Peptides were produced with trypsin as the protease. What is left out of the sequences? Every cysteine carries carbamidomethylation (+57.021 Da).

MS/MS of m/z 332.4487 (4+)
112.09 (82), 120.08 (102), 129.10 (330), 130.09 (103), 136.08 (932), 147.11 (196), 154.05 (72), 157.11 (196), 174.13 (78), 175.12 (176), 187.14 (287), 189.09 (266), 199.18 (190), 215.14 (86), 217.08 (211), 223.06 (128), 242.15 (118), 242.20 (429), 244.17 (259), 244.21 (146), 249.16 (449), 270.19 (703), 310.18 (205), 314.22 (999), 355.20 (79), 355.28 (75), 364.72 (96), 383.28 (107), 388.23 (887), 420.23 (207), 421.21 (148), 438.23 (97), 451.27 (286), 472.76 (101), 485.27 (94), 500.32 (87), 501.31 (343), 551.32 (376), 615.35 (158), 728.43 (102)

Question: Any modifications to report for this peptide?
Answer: No reportable modification.

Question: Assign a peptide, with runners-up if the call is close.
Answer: RIISEIDKQPK - high

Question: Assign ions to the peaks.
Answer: b2 = 270.19, a2 = 242.20, y1-H2O = 129.10, y2 = 244.17, y1 = 147.11, y5 = 615.35, y4-NH3++ = 242.15, b3 = 383.28, y1-NH3 = 130.09, y6 = 728.43, y8++ = 472.76, y6++ = 364.72, IDKQ internal = 485.27, y4 = 500.32, imm(R-NH3) = 112.09, y3-NH3 = 355.20, a3 = 355.28

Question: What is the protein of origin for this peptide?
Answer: Putative peptidyl-prolyl cis-trans isomerase HP_0175 (HP_0175, P56112, Helicobacter pylori), residues 172 to 182.

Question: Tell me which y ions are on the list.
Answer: y1, y2, y4, y5, y6 and y8.

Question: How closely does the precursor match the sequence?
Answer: Since the calculated m/z is 332.4490, the error works out to -0.8 ppm.

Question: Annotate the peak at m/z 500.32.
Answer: The ion observed at m/z 500.32 is y4. It represents the last 4 residues (KQPK), charge 1+.